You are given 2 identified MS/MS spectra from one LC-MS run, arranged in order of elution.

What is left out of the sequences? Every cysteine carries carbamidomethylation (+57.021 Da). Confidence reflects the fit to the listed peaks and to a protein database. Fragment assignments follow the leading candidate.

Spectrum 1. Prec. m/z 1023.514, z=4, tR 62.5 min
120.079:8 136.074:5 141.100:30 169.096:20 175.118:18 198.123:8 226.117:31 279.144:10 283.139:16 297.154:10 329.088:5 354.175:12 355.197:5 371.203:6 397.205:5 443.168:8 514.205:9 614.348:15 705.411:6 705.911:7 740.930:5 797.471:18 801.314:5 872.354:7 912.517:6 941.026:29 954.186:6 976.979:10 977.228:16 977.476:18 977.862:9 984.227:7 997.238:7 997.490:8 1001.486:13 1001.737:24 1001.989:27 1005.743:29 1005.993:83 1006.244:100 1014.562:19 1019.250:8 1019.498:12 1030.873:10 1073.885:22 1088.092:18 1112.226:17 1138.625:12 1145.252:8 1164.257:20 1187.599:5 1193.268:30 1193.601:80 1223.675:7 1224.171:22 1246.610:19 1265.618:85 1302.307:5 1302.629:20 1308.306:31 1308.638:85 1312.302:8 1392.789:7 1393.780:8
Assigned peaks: y1 at 175.118; y12²⁺ at 705.411; y13²⁺ at 740.930; y14²⁺ at 797.471; y16²⁺ at 912.517; y17²⁺ at 941.026; y18²⁺ at 1014.562; y19²⁺ at 1088.092; y20²⁺ at 1138.625; y22²⁺ at 1223.675; y27³⁺ at 1030.873; y28³⁺ at 1073.885; y29³⁺ at 1112.226; y30³⁺ at 1145.252; y31³⁺ at 1164.257; y32³⁺ at 1193.268; y33³⁺ at 1246.610; y34³⁺ at 1265.618; y35³⁺ at 1308.306; y36⁴⁺ at 1005.743; b2 at 169.096; b3 at 297.154; b4 at 354.175; b5 at 514.205; b9 at 872.354; y12-NH3 at 1392.789; b3-H2O at 279.144; a2 at 141.100; parent-NH3⁴⁺ at 1019.250; int PQ-CO at 198.123; int PQ at 226.117; int PQG at 283.139; int PQGC at 443.168; immonium F at 120.079; y12²⁺ iso1 at 705.911; y36⁴⁺ iso1 at 1005.993; y36⁴⁺ iso2 at 1006.244; parent-NH3⁴⁺ iso1 at 1019.498; y32³⁺ iso1 at 1193.601; y35³⁺ iso1 at 1308.638
ID: APQGCSGVDECARQEGLTFFGTELAPVRQQELASLLR (prob. 0.99)
Elemental formula: C174H280N52O58S2
Cleavages seen: 20 of 36
Taxon: Homo sapiens
Neutral mass: 4090.027 Da

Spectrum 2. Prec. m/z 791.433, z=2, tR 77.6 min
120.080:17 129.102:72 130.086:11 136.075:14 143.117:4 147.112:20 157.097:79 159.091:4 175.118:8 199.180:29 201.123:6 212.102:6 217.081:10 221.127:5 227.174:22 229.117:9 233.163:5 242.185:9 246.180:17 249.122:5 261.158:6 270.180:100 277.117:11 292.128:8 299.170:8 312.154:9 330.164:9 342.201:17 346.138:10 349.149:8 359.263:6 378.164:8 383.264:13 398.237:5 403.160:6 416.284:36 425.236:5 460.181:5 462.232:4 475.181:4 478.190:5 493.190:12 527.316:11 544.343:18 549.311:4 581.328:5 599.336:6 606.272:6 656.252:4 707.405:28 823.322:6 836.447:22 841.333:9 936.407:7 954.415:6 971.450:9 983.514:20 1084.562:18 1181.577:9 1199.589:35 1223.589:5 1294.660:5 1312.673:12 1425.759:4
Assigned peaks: y1 at 147.112; y2 at 246.180; y3 at 359.263; y4 at 416.284; y5 at 544.343; y6 at 707.405; y7 at 836.447; y8 at 983.514; y9 at 1084.562; y10 at 1199.589; y11 at 1312.673; y12 at 1425.759; b1 at 157.097; b2 at 270.180; b3 at 383.264; b5 at 599.336; b10 at 1223.589; y1-NH3 at 130.086; y5-NH3 at 527.316; y10-H2O at 1181.577; y11-H2O at 1294.660; b5-H2O at 581.328; a1 at 129.102; a2 at 242.185; int LL-CO at 199.180; int LD-CO at 201.123; int DT at 217.081; int TF-CO at 221.127; int LL at 227.174; int LD at 229.117; int TF at 249.122; int FE at 277.117; int YQ at 292.128; int QGL at 299.170; int LDT-H2O at 312.154; int LDT at 330.164; int LLD at 342.201; int YQG at 349.149; int TFE at 378.164; int QGLV at 398.237; int YQGL at 462.232; int EYQG at 478.190; int DTFE at 493.190; immonium F at 120.080; immonium Y at 136.075
ID: (+43.01)-LLLDTFEYQGLVK (prob. 0.99)
Elemental formula: C74H116N16O22
Cleavages seen: 12 of 12
Taxon: Homo sapiens
Neutral mass: 1580.851 Da

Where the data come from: The specimen is from Homo sapiens. Recorded for this sample: clinical group: histologically normal; time: fetal; material: testis; extract: basic reversed-phase peptide fractionation; method: basic reversed-phase fractionation, LTQ Orbitrap Elite; fraction: 17. Digested with trypsin. The spectra were recorded with HCD fragmentation.